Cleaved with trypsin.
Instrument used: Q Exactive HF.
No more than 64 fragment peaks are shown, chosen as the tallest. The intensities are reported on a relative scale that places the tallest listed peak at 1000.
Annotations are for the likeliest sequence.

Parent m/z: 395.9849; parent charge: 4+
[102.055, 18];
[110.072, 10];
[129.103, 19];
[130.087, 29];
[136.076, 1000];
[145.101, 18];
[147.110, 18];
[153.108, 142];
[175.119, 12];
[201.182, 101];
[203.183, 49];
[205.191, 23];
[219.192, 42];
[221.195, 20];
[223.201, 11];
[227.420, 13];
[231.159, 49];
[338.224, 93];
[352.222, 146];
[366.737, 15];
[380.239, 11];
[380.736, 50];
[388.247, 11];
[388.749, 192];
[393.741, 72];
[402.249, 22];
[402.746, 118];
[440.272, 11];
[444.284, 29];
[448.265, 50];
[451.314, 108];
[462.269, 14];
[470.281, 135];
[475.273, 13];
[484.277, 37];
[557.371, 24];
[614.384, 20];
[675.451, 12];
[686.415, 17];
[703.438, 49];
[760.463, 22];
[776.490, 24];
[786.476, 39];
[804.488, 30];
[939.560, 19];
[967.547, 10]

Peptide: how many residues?
Peptide length = 7 residues.

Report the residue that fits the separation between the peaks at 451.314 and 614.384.
A gap of 163.070 fits tyrosine (Y), residue mass 163.063.

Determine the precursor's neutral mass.
By the relation M = (m/z − 1.00728) × 4, M is 1579.910 Da.

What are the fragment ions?
451.31 y1 +K(itraq8), 614.38 y2 +Y, 231.16 b1^2 +(itraq8)-R, 703.44 b3 +LE, 352.22 b3^2, 804.49 b4 +T, 402.75 b4^2, 967.55 b5 +Y, 484.28 b5^2, 557.37 b2-17, 686.42 b3-17, 786.48 b4-18, 393.74 b4-18^2, 475.27 b5-18^2, 776.49 a4, 102.06 imm(E), 136.08 imm(Y)

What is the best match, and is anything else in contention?
(itraq8)-RLETYYK(itraq8) (prob. 0.98)

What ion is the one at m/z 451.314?
m/z 451.314: y1, the last residue (K), charge 1+.

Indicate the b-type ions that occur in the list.
b1, b3, b4 and b5.